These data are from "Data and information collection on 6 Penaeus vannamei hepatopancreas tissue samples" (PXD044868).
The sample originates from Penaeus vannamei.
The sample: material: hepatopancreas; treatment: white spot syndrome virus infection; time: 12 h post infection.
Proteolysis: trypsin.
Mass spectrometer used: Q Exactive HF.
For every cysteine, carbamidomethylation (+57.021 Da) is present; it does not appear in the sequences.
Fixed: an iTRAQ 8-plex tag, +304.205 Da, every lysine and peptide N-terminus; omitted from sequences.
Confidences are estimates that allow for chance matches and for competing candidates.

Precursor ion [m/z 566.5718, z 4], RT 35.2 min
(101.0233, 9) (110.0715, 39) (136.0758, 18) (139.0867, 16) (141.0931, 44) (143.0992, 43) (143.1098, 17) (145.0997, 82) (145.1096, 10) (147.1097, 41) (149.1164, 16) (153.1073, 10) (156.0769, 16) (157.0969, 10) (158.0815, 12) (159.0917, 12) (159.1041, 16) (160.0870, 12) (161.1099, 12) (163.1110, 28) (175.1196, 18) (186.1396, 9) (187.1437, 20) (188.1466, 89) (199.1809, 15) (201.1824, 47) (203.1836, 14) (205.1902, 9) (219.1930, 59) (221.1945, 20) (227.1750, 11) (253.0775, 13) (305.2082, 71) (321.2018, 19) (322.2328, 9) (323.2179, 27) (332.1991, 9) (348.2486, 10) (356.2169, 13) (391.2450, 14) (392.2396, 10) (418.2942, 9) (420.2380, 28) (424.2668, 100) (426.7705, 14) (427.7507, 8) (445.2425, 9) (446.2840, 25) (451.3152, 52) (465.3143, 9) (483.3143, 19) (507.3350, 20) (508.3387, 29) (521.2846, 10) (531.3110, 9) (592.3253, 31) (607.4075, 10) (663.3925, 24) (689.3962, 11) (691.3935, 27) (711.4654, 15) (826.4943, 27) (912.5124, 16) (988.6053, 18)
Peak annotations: y1 451.3152, y2 508.3387, y3 607.4075, b1 392.2396, b2 521.2846, b3 592.3253, b4 691.3935, a4 663.3925
Call: SEAVPTQDGPVTVAVGK
Certainty: 90%
Alternatives: none found
Formula: C85[13C]14H167N25[15N]2O32
Mass error: -4.4 ppm
Bond coverage: 7 of 16
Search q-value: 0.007
Source protein: Protein disulfide-isomerase (C7M84_004883, A0A423TJ95)
Precursor neutral mass: 2262.258 Da
Stretches of unproven order: P5-A14